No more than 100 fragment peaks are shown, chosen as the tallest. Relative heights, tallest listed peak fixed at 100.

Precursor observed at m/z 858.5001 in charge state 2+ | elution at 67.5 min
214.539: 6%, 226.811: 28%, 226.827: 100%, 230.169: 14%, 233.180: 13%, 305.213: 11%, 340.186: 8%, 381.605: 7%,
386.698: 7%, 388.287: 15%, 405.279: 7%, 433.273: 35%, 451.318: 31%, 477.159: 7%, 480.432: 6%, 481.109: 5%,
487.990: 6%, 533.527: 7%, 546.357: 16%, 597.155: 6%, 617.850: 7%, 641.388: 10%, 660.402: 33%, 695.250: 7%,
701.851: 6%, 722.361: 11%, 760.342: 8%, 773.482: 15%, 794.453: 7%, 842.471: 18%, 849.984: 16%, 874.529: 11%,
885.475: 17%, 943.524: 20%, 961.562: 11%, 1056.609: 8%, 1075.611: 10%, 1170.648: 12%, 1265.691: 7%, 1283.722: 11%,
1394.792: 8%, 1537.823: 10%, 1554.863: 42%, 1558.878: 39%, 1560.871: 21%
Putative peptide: (tmtpro)-QLNLTSNW(kyn)K(tmtpro) - 90%
Modifications: a TMTpro tag on the N-terminus, oxidation to kynurenine on W8 and a TMTpro tag on K9 | Mass error: -0.4 ppm | Bonds covered: 8 of 8 | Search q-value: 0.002 | Measured neutral mass: 1714.986 Da | Stretches of unproven order: none
Assignments: y1 = 451.318; y2 = 641.388; y4 = 842.471; y5 = 943.524; y6 = 1056.609; y7 = 1170.648; y8 = 1283.722; b1 = 433.273; b2 = 546.357; b3 = 660.402; b4 = 773.482; b5 = 874.529; b6 = 961.562; b7 = 1075.611; b8 = 1265.691; a1 = 405.279; p-NH3++ = 849.984; intact tag = 305.213

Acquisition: Digestion of the proteins employed trypsin. Instrument for these spectra: Orbitrap Fusion Lumos.